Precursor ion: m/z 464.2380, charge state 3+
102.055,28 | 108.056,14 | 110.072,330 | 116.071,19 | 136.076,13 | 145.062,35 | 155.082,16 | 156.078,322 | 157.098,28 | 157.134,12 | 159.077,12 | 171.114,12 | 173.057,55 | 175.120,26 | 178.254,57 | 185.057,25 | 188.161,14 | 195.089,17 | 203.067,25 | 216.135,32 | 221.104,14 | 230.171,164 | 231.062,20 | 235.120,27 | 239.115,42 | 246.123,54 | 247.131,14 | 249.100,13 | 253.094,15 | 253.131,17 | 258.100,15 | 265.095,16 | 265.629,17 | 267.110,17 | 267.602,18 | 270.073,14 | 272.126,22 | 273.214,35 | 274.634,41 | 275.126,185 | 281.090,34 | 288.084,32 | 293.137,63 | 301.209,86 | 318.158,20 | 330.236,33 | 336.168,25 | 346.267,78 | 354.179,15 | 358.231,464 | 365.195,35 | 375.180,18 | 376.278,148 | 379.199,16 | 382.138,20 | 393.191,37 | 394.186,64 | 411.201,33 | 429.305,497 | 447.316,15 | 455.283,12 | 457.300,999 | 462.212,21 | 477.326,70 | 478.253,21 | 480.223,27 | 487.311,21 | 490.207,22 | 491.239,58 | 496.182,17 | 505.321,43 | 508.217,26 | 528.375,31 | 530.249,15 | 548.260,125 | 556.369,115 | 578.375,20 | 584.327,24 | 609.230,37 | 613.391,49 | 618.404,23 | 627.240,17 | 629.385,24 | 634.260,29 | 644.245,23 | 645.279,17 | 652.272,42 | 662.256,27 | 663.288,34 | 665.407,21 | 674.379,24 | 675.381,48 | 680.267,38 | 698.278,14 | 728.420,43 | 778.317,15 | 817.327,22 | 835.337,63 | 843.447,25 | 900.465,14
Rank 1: [TMT6plex]-AGVVGDDGPTHH, 99%
Mods: a TMT 6/10/11-plex tag on the N-terminus | Precursor mass error: +5.9 ppm | Share of listed intensity explained: 74% | Protein: 1-deoxy-D-xylulose-5-phosphate synthase (dxs, B8FQ45) | Organism: Desulfitobacterium hafniense | Precursor neutral mass: 1389.692 Da | Specificity: one end was not made by the enzyme
Peak annotations:
110.072 immonium H
145.062 internal-GD-28
155.082 internal-GP
156.078 y1
157.098 internal-GV
173.057 internal-GD
203.067 internal-DD-28
221.104 internal-TH-18
230.171 intact tag
231.062 internal-DD
239.115 internal-TH
246.123 y4^2+
265.629 y5-18^2+
272.126 internal-VGD
273.214 a1
274.634 y5^2+
275.126 y2-18
288.084 internal-GDD
293.137 y2
301.209 b1
318.158 internal-PTH-18
330.236 a2
336.168 internal-PTH
358.231 b2
393.191 internal-GPTH
394.186 y3
429.305 a3
457.300 b3
491.239 y4
528.375 a4
530.249 y5-18
548.260 y5
556.369 b4
613.391 b5
645.279 y6-18
663.288 y6
728.420 b6
778.317 y7
817.327 y8-18
835.337 y8
843.447 b7
900.465 b8

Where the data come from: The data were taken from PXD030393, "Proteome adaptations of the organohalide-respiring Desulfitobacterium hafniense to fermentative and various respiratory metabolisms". Taxonomy: Desulfitobacterium hafniense DCB-2. Conditions of this sample: strain: DCB-2; material: cells; extract: OFF-Gel peptide fraction; fraction: 05. Protein digestion was performed with trypsin. Fragment spectra were generated by HCD and measured on Orbitrap Fusion Lumos.